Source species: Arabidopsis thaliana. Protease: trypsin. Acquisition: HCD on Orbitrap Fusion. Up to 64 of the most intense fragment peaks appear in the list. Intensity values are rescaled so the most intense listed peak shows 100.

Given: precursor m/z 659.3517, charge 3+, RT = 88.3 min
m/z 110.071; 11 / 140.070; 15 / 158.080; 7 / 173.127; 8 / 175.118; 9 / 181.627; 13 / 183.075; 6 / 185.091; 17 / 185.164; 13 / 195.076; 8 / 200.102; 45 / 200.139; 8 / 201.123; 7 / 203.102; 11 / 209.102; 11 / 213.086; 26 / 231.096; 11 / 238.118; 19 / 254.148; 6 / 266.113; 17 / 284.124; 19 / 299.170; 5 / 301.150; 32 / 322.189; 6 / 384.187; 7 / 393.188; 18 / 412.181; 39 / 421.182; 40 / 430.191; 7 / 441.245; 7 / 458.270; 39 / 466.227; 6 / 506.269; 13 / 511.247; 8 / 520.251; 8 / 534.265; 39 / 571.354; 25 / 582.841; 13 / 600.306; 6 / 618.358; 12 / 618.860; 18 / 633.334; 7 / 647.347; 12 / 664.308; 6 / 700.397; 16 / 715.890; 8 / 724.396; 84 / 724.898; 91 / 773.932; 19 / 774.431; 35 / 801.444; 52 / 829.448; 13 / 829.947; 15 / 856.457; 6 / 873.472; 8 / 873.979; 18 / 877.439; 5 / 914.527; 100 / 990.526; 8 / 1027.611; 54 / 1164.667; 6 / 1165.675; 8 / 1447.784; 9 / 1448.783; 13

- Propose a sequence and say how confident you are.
  1) ETAQVPDAHIITELPSVR | 99%

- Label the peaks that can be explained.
  175.118: y1 +R
458.270: y4 +PSV
571.354: y5 +L
700.397: y6 +E
801.444: y7 +T
914.527: y8 +I
1027.611: y9 +I
1164.667: y10 +H
582.841: y10(2+)
618.358: y11(2+) +A
1447.784: y13 +PD
724.396: y13(2+)
773.932: y14(2+) +V
873.472: y16(2+) +AQ
231.096: b2 +ET
430.191: b4 +AQ
441.245: y4-NH3
715.890: y13-NH3(2+)
829.448: y15-NH3(2+)
213.086: b2-H2O
284.124: b3-H2O
412.181: b4-H2O
511.247: b5-H2O
203.102: a2
185.091: internal PS
200.102: internal AQ
209.102: internal AH
299.170: internal AQV
301.150: internal TAQ
322.189: internal AHI
421.182: internal PDAH
534.265: internal PDAHI
647.347: internal PDAHII
110.071: Imm-H
618.860: y11(2+) iso1
724.898: y13(2+) iso1
774.431: y14(2+) iso1
829.947: y15-NH3(2+) iso1
1165.675: y10 iso1
1448.783: y13 iso1